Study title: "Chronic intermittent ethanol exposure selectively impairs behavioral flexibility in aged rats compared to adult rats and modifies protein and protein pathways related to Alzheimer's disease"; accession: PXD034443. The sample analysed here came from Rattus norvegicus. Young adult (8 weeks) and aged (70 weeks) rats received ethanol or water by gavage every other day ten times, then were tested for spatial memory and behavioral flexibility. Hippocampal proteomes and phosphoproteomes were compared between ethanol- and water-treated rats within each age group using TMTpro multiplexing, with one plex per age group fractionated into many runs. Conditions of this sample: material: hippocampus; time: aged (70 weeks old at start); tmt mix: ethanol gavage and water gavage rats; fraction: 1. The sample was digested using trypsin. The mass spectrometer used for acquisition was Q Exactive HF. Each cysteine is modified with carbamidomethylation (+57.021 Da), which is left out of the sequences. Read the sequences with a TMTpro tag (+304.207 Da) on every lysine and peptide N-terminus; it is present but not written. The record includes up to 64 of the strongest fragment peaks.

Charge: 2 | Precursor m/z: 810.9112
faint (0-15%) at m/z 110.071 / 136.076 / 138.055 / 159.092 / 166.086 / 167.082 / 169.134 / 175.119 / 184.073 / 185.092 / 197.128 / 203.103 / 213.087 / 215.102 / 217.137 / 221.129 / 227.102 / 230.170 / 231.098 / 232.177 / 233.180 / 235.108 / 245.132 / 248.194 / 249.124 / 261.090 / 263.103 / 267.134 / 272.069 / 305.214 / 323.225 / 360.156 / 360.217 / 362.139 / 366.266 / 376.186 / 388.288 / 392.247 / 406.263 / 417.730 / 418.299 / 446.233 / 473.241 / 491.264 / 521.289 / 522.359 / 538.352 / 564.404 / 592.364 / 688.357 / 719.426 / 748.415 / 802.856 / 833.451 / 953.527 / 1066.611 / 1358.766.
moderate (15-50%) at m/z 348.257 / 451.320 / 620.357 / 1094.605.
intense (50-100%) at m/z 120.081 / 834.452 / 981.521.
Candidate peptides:
  TDVVDFLMETF	99%
Calculated monoisotopic mass: 1619.8078 Da; Intensity explained: 72%; Cleavages seen: 9 of 10; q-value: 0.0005; Measured neutral mass: 1619.808 Da
Peak identities: y1 166.086; y2 267.134; b1 406.263; b2 521.289; b3 620.357; b4 719.426; b5 834.452; b6 981.521; b7 1094.605; y2-H2O 249.124; a3 592.364; a6 953.527; a7 1066.611; ET-CO internal 203.103; ET-H2O internal 213.087; DV internal 215.102; LM-CO internal 217.137; ET internal 231.098; DF-CO internal 235.108; LM internal 245.132; ME internal 261.090; DF internal 263.103; MET internal 362.139; DFL internal 376.186; immonium F 120.081; intact tag 305.214